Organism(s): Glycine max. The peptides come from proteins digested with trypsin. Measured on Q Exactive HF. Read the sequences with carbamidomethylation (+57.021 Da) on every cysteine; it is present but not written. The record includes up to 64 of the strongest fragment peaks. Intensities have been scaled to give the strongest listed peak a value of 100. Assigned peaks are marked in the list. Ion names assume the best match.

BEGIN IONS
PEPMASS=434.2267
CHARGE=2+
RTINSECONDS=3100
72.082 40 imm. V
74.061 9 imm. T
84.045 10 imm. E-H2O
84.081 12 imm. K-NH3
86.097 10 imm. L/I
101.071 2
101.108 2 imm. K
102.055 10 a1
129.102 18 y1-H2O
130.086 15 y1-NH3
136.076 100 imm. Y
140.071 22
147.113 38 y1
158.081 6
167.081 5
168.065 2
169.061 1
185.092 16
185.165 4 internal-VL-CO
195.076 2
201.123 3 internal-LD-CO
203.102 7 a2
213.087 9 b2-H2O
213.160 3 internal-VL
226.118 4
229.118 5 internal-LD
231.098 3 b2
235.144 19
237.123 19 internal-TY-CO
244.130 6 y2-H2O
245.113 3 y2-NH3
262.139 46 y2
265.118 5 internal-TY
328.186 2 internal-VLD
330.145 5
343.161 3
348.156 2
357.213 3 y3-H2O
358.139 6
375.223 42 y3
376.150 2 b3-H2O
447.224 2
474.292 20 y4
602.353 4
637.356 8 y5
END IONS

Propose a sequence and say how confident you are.
ETYVLDK
ID confidence: confident, 99%

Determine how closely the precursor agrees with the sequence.
The deviation from the calculated m/z of 434.2266 is +0.3 ppm.

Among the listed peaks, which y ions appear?
y1, y2, y3, y4 and y5.

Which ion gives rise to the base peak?
m/z 136.076 is labelled imm. Y, which refers to the immonium ion of tyrosine.

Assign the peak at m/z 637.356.
The annotation at m/z 637.356 is y5, which stands for the last 5 residues (YVLDK), charge 1+.